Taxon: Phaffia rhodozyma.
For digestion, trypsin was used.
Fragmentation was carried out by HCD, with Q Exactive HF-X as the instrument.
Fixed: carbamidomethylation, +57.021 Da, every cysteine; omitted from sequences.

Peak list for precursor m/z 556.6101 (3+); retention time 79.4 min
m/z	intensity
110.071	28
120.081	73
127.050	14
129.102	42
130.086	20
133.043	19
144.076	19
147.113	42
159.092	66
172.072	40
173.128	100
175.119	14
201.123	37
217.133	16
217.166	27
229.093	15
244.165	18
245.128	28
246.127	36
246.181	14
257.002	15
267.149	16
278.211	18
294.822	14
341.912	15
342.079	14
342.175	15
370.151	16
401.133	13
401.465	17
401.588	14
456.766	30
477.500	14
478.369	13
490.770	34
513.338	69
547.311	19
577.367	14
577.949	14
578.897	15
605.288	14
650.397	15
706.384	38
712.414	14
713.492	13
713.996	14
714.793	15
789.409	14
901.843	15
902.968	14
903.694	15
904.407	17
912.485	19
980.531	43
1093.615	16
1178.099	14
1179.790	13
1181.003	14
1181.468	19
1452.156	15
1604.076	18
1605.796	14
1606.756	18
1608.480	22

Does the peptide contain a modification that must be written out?
None to report.

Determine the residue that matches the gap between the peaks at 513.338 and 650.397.
The gap comes to 137.059. The residue that fits is histidine (H), residue mass 137.059.

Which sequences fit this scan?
{"NGGWCIGCLHPGLVK": "99%"}

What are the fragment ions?
| m/z | ion |
|---|---|
| 147.113 | y1 |
| 246.181 | y2 |
| 513.338 | y5 |
| 650.397 | y6 |
| 980.531 | y9 |
| 490.770 | y9++ |
| 1093.615 | y10 |
| 547.311 | y10++ |
| 172.072 | b2 |
| 229.093 | b3 |
| 129.102 | y1-H2O |
| 130.086 | y1-NH3 |
| 144.076 | a2 |
| 110.071 | imm H |
| 133.043 | imm C(cam) |
| 159.092 | imm W |

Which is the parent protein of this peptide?
Predicted short chain-type dehydrogenase (A0A0F7SG31), residues 197 to 211.

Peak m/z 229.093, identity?
m/z 229.093: b3, the first 3 residues (NGG), charge 1+.

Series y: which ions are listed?
y1, y2, y5, y6, y9 and y10.